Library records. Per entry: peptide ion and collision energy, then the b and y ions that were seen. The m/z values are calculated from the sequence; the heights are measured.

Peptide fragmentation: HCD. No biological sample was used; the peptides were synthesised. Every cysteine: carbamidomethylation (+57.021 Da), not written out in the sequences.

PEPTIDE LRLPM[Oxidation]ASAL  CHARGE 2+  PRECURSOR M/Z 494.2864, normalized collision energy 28
785.434|100% b7
856.471|99% b8
203.139|68% y2
132.102|65% y1
393.221|40% b7^2
698.402|35% b6
314.186|31% b5^2
428.739|29% b8^2
627.365|28% b5
349.705|22% b6^2
383.277|12% b3
270.192|10% b2
290.171|6% y3
605.296|6% y6
718.380|5% y7
874.482|4% y8
240.668|3% b4^2
480.329|2% b4

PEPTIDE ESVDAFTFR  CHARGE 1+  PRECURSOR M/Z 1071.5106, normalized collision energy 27
641.341|100% y5
942.468|14% y8
175.119|12% y1
502.214|4% b5
756.367|4% y6
322.187|3% y2
570.303|3% y4
649.283|2% b6

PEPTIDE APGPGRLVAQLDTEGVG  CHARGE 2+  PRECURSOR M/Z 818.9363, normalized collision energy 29
731.886|100% b15^2
588.330|52% b12^2
1175.653|37% b12
748.446|36% b8
703.375|35% b14^2
947.542|32% b10
1060.626|31% b11
638.854|29% b13^2
474.275|20% b10^2
781.420|20% b16^2
1462.765|16% b15
530.817|12% b11^2
1276.701|10% b13
1405.743|10% b14
175.108|8% y2
169.097|7% b2
783.418|7% y16^2
462.219|6% y5
232.129|5% y3
361.172|5% y4
649.378|5% b7
226.119|4% b3
1468.775|4% y15
536.294|3% b6
706.381|3% y14^2
410.245|2% b9^2

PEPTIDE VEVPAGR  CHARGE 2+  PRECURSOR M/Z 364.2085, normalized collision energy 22
400.230|100% y4
229.118|91% b2
499.299|47% y5
200.619|14% y4^2
628.341|11% y6
250.153|10% y5^2
328.187|9% b3
303.178|2% y3